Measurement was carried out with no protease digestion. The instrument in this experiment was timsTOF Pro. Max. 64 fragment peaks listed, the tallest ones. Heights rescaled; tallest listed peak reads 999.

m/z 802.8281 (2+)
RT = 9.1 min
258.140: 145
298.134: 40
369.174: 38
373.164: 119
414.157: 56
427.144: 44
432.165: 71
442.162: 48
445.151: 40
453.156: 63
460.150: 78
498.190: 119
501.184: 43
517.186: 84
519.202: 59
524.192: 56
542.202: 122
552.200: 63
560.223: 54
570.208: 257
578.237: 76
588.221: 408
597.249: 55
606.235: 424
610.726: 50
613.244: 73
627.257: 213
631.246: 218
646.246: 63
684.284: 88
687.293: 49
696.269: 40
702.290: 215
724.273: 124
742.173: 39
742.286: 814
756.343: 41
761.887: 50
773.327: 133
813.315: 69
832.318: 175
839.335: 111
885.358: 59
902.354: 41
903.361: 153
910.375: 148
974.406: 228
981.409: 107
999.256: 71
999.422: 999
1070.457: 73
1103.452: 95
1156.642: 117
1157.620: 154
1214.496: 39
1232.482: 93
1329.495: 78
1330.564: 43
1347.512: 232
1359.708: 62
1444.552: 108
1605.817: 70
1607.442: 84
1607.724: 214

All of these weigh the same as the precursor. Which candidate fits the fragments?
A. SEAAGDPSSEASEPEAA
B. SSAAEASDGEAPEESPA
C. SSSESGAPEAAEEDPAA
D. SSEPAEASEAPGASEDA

C; SSSESGAPEAAEEDPAA.

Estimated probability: 99%
Peak assignments: 258.140 y3, 369.174 int. APEA, 373.164 y4, 445.151 int. AEED, 517.186 b6-H2O, 578.237 a7, 588.221 b7-H2O, 606.235 b7, 613.244 y6-H2O, 627.257 int. PEAAEE, 631.246 y6, 684.284 y7-H2O, 702.290 y7, 773.327 y8, 832.318 b9, 885.358 b10-H2O, 902.354 y9, 903.361 b10, 974.406 b11, 981.409 y10-H2O, 999.422 y10, 1070.457 y11, 1103.452 b12, 1214.496 y13, 1232.482 b13, 1329.495 b14-H2O, 1347.512 b14, 1444.552 b15